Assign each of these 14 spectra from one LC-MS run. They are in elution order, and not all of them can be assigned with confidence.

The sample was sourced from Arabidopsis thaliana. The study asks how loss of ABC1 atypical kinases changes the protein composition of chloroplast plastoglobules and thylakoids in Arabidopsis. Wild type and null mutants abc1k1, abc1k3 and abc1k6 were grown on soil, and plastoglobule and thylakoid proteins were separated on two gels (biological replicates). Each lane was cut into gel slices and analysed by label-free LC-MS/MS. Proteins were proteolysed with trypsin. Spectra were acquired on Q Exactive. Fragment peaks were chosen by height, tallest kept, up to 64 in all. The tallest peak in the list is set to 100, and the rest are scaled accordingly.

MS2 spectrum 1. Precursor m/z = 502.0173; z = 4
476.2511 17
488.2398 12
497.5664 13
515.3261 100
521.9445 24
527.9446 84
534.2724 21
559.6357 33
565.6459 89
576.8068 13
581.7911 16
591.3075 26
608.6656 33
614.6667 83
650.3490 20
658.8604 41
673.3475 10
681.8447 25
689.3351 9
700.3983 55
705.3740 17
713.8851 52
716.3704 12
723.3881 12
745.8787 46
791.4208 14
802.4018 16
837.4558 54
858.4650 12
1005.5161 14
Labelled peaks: y5 (515.3261); y14+++ (527.9446); y15+++ (565.6459); y16+++ (614.6667); y12-NH3++ (650.3490); y12++ (658.8604); b11++ (681.8447); b5 (689.3351); y7 (700.3983); y13-H2O++ (713.8851); b12++ (745.8787); y14++ (791.4208); y8 (837.4558)
ID: YFLHQHTIQHGQPATVK (99%)
Error: +3.5 ppm; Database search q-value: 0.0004

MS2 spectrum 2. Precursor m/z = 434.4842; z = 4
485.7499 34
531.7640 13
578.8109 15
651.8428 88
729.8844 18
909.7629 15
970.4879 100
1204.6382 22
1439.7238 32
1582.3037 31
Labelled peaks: y8++ (485.7499); y11++ (651.8428); y13++ (729.8844); y8 (970.4879)
ID: YIGVFGKPENEKPEK (60%)

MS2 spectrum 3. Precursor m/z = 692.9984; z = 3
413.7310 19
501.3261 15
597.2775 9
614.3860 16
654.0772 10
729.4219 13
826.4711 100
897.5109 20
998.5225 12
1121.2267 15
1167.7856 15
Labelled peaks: y8++ (413.7310); y6 (614.3860); y7 (729.4219); y8 (826.4711); y9 (897.5109)
ID: SKDDSGTGM(+15.99)VDAAPDIGPTVK (60%)

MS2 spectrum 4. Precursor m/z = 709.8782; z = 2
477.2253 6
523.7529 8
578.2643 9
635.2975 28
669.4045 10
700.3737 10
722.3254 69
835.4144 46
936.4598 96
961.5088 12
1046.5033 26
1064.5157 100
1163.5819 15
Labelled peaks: y4 (477.2253); y10-H2O++ (523.7529); y5 (578.2643); y6 (635.2975); y7 (722.3254); y8 (835.4144); y9 (936.4598); y10-H2O (1046.5033); y10 (1064.5157); y11 (1163.5819)
ID: IAAVQTLSGTGAC[+71.0371]R (90%)

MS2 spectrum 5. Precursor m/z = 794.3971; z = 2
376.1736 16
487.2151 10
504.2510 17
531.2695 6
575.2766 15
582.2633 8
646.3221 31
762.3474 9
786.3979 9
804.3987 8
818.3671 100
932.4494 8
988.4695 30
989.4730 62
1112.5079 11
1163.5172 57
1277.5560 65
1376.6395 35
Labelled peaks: y4-NH3 (487.2151); y4 (504.2510); y5 (575.2766); y6 (646.3221); y8 (818.3671); y10 (988.4695)
ID: IVVNC[+71.0371]GIGDAAQNDK (90%)

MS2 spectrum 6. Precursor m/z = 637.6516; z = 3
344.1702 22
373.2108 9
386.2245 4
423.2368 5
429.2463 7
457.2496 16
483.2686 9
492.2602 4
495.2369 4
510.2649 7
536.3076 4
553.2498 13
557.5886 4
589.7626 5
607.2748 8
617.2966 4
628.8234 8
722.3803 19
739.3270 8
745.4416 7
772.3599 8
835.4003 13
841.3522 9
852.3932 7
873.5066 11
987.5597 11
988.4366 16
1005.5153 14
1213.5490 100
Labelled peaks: y3 (373.2108); int PM(+15.99)VL (457.2496); y4-H2O (492.2602); y4 (510.2649); y10++ (607.2748); y6 (772.3599); y14++ (835.4003); y8 (988.4366); y10 (1213.5490)
ID: LQPM(+15.99)VLPQSEFDHPEK (90%)
Error: +4.5 ppm; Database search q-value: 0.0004

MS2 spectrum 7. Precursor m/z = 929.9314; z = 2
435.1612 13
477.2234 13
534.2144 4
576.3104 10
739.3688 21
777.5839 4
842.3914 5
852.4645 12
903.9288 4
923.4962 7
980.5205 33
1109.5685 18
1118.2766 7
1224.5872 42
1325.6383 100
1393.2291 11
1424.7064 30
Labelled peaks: b4 (435.1612); y5 (576.3104); y6 (739.3688); y15-NH3++ (842.3914); y7 (852.4645); y8 (923.4962); y9 (980.5205); y10 (1109.5685); y11 (1224.5872); y12 (1325.6383); y13 (1424.7064)
ID: SAEM(+15.99)VTDEGAIYVTSNR (99%)
Error: +3.7 ppm; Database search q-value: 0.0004

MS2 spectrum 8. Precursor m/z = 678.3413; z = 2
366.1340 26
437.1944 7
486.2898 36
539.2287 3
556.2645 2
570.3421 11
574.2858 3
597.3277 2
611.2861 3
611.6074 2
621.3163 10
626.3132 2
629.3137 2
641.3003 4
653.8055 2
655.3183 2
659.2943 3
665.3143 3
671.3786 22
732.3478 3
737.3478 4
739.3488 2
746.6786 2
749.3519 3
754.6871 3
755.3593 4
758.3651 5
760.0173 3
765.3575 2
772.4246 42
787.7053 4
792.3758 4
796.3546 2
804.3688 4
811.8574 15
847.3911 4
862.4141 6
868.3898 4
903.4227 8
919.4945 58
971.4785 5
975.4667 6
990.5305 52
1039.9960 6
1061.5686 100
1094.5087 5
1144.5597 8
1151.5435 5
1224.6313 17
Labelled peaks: y4 (486.2898); y5-NH3 (597.3277); y6 (671.3786); y7 (772.4246); y8 (919.4945); y9 (990.5305); y10 (1061.5686); y11 (1224.6313)
ID: MYAAFTGQPLEK (99%)
Error: +6.6 ppm; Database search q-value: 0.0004

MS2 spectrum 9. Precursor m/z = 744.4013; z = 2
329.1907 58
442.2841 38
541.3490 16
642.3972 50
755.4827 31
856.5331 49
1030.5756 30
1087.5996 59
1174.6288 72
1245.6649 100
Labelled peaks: y3 (329.1907); y4 (442.2841); y5 (541.3490); y6 (642.3972); y7 (755.4827); y8 (856.5331); y9 (1030.5756); y10 (1087.5996); y11 (1174.6288); y12 (1245.6649)
ID: LEASGC[+71.0371]TLTVLPGR (90%)

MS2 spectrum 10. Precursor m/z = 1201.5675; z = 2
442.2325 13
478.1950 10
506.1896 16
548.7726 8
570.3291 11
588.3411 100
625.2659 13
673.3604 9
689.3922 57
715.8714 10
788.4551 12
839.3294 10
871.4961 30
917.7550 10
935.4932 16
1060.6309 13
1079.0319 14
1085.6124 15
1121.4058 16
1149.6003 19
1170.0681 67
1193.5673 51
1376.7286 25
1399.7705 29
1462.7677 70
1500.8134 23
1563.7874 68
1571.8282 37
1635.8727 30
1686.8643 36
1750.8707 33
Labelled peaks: int PTDK (442.2325); a4 (478.1950); b4 (506.1896); y5-H2O (570.3291); y5 (588.3411); y6 (689.3922); y7 (788.4551); b7 (839.3294); y8-CH4SO (871.4961); y8 (935.4932); y13 (1462.7677); y14 (1563.7874)
ID: FEDNFDATSNLNVM(+15.99)VTPTDKK (90%)
Error: +4.0 ppm; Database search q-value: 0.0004

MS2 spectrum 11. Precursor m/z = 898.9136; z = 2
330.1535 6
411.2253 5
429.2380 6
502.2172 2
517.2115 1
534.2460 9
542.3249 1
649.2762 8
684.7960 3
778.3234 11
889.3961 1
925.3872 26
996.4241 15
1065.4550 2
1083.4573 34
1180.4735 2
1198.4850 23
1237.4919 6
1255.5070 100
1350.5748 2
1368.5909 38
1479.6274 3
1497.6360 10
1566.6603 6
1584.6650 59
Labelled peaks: b4-H2O (411.2253); b4 (429.2380); y4 (534.2460); b5 (542.3249); y5 (649.2762); y12++ (684.7960); y6 (778.3234); y7 (925.3872); y8 (996.4241); y9-H2O (1065.4550); y9 (1083.4573); y10-H2O (1180.4735); y10 (1198.4850); y11-H2O (1237.4919); y11 (1255.5070); y12-H2O (1350.5748); y12 (1368.5909); y13-H2O (1479.6274); y13 (1497.6360); y14-H2O (1566.6603); y14 (1584.6650)
ID: VISELGDSAFEDQC[+71.0371]GR (90%)

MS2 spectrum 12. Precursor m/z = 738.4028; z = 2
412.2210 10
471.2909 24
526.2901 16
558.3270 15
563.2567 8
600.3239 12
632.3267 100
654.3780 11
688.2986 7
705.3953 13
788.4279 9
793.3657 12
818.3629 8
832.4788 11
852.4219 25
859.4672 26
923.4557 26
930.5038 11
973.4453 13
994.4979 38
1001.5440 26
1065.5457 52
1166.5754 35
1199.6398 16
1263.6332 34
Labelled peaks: y4 (471.2909); y5 (558.3270); y12-CH4SO++ (600.3239); y12++ (632.3267); y6 (705.3953); y7-CH4SO (788.4279); y7 (852.4219); y8-CH4SO (859.4672); y8 (923.4557); y9-CH4SO (930.5038); y9 (994.4979); y10-CH4SO (1001.5440); y10 (1065.5457); y11 (1166.5754); y12-CH4SO (1199.6398); y12 (1263.6332)
ID: LVPTAAAM(+15.99)FSPNLK (99%)
Error: +3.8 ppm; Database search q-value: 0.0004

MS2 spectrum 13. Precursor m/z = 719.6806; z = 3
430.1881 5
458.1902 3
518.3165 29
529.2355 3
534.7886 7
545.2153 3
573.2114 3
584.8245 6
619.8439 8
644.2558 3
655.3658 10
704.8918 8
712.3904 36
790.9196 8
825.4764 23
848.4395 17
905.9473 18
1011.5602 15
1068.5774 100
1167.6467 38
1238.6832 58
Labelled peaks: nothing assigned
ID: unidentified

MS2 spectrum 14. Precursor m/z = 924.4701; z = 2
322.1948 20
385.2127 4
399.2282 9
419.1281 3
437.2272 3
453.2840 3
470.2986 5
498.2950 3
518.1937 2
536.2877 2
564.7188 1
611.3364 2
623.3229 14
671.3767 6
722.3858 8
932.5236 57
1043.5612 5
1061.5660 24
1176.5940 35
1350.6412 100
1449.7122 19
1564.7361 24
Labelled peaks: b4 (399.2282); int C[+71.0371]DE (419.1281); a5 (470.2986); b5 (498.2950); int VC[+71.0371]DE (518.1937); y4 (536.2877); y5 (623.3229); y6 (722.3858); y8 (932.5236); y9-H2O (1043.5612); y9 (1061.5660); y10 (1176.5940); y11 (1350.6412); y12 (1449.7122); y13 (1564.7361)
ID: GILDVC[+71.0371]DEPLVSVDFR (90%)